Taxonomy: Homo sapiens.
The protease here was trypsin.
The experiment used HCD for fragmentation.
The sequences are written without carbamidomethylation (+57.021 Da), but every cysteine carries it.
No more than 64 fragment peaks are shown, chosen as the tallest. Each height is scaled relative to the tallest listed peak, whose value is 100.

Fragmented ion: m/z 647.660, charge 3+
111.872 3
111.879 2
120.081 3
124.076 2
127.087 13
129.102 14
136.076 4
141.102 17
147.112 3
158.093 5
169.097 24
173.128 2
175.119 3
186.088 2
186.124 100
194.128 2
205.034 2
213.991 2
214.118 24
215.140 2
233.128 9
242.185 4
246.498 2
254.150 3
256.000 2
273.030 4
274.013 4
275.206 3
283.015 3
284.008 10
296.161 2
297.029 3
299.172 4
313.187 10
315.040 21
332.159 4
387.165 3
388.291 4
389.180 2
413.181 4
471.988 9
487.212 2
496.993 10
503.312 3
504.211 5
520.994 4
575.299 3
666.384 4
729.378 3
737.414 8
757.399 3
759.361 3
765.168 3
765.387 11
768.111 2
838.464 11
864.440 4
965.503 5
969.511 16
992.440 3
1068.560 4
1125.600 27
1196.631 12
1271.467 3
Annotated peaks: 147.112 -> y1+; 275.206 -> y2+; 388.291 -> y3+; 503.312 -> y4+; 666.384 -> y5+; 737.414 -> y6+; 838.464 -> y7+; 969.511 -> y8+; 1068.560 -> y9+; 1125.600 -> y10+; 1196.631 -> y11+; 757.399 -> y14++; 864.440 -> y16++; 214.118 -> b2+; 313.187 -> b3+; 129.102 -> y1-H2O+; 296.161 -> b3-NH3+; 186.124 -> a2+; 242.185 -> int LK; 332.159 -> int PYA; 389.180 -> int GPYA; 136.076 -> Y immonium
Best candidate: NVVDGPYAGVMTAYDLKK, 0.90
Formula: C87H137N21O27S
Calculated monoisotopic mass: 1939.9713 Da
Backbone bonds with an ion: 14 of 17
Protein match: Alpha-1,6-mannosylglycoprotein 6-beta-N-acetylglucosaminyltransferase A (MGAT5, Q09328)
Protein positions: 67-84
Species: Homo sapiens
Order not fixed by the main ion series: N1-V2, G5-Y7